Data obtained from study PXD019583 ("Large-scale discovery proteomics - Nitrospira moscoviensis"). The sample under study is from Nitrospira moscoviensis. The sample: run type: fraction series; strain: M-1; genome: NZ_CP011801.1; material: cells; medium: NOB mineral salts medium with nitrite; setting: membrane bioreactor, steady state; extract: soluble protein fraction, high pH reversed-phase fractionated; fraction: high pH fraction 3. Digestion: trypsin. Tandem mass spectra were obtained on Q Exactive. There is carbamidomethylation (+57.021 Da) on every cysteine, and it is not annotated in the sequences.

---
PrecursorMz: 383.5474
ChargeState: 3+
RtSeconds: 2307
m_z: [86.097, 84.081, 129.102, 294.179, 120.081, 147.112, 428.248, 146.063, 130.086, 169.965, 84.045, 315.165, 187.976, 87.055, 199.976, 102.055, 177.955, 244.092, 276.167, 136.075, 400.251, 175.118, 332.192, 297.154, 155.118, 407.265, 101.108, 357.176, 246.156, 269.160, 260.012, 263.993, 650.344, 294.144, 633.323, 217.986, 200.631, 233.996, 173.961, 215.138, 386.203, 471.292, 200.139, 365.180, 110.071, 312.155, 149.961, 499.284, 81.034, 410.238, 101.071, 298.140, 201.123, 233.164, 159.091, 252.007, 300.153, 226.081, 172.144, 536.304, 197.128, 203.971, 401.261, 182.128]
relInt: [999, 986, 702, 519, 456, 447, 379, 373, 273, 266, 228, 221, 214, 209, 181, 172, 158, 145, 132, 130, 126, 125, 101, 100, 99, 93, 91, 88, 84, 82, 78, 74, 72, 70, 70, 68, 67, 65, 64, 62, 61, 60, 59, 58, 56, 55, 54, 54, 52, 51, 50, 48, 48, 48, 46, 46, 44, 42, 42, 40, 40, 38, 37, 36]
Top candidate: KADIANEIFK (0.99)
Modified residues: none
Elemental formula: C52H85N13O16
Calculated mass: 1147.6237 Da
Precursor mass error: -2.9 ppm
Intensity explained: 70%
Species: Nitrospira moscoviensis
Order not shown by the fragments: K1-A2
What each peak is:
84.045  Imm-E-H2O
84.081  Imm-K-NH3
86.097  Imm-L/I
87.055  Imm-N
101.108  a1
102.055  Imm-E
120.081  Imm-F
129.102  y1-H2O
130.086  y1-NH3
147.112  y1
172.144  a2
182.128  b2-H2O
200.139  b2
226.081  int. NE-H2O
244.092  int. NE
276.167  y2-H2O
294.179  y2
297.154  b3-H2O
298.140  b3-NH3
300.153  int. ADI
315.165  b3
357.176  int. NEI
400.251  a4
407.265  y3
410.238  b4-H2O
428.248  b4
471.292  a5
499.284  b5
536.304  y4
633.323  y5-NH3
650.344  y5